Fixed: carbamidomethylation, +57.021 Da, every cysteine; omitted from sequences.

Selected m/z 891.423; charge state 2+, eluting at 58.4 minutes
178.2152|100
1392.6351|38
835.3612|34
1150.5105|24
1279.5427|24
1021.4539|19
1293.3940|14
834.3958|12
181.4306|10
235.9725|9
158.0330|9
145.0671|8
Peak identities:
| m/z | ion |
|---|---|
| 835.36 | y7 |
| 1021.45 | y9 +SV |
| 1150.51 | y10 +E |
| 1279.54 | y11 +E |
| 1392.64 | y12 +L |
Best hit: K[+114.0429]FLEESVSMSPEER
Confidence: very likely, 90%
Modifications: a diglycine remnant of ubiquitin on K1; Molecular formula: C75H120N20O28S; Cleavages seen: 5 of 13; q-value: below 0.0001; From protein: Ubiquitin carboxyl-terminal hydrolase isozyme L3 (UCHL3, P15374); Location: 121-134; Measured neutral mass: 1780.831 Da; Order not shown by the fragments: K1-F2, S6-V7, S8-R14

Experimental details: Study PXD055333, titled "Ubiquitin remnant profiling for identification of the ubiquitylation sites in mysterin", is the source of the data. The sample comes from Homo sapiens. Experimental condition: strain: HEK293T; material: cells; genotype: mysterin RING finger mutant (H4014N) overexpression; extract: K-ε-GG ubiquitin remnant peptide enrichment. The proteins were cleaved with trypsin. The mass spectrometer used was Orbitrap Fusion Lumos, with HCD as the fragmentation method.